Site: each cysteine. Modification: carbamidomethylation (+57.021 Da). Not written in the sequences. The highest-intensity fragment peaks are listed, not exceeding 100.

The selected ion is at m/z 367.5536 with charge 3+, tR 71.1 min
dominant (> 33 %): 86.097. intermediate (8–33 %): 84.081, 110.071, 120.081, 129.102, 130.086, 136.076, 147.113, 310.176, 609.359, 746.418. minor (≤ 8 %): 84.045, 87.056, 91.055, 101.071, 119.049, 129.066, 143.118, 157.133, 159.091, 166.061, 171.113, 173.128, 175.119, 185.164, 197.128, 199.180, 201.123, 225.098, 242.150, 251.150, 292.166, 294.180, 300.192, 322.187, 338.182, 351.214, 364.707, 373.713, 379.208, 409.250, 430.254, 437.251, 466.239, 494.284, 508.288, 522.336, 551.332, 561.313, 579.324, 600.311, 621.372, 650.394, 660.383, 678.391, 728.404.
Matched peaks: 147.113 -> y1 +K; 310.176 -> y2 +Y; 609.359 -> y5 +SLV; 746.418 -> y6 +H; 373.713 -> y6^2+; 430.254 -> y7^2+ +I; 494.284 -> y9^2+ +GA; 171.113 -> b2 +LG; 242.150 -> b3 +A; 579.324 -> b6 +IHS; 129.102 -> y1-H2O; 130.086 -> y1-NH3; 292.166 -> y2-H2O; 728.404 -> y6-H2O; 364.707 -> y6-H2O^2+; 561.313 -> b6-H2O; 143.118 -> a2; 551.332 -> a6; 101.071 -> GA-CO internal; 129.066 -> GA internal; 173.128 -> SL-CO internal; 201.123 -> SL internal; 225.098 -> HS internal; 251.150 -> IH internal; 300.192 -> SLV internal; 322.187 -> AIH internal; 338.182 -> IHS internal; 379.208 -> GAIH internal; 437.251 -> HSLV internal; 84.081 -> imm(K-NH3); 86.097 -> imm(L/I); 110.071 -> imm(H); 136.076 -> imm(Y)
Match: LGAIHSLVYK [99%]
Modifications: none; Molecular formula: C52H85N13O13; Share of listed intensity explained: 85%; Cleavages seen: 8 of 9; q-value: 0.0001; Protein: Oligophrenin-1 (Ophn1, Q99J31); Organism: Mus musculus; Neutral mass: 1099.639 Da; Order taken from the database: L7-V8

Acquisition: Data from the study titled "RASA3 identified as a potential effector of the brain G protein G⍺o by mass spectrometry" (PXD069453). The sample comes from Mus musculus. The digestion used trypsin. Peptides were fragmented with HCD and the spectra were recorded on Q Exactive Plus.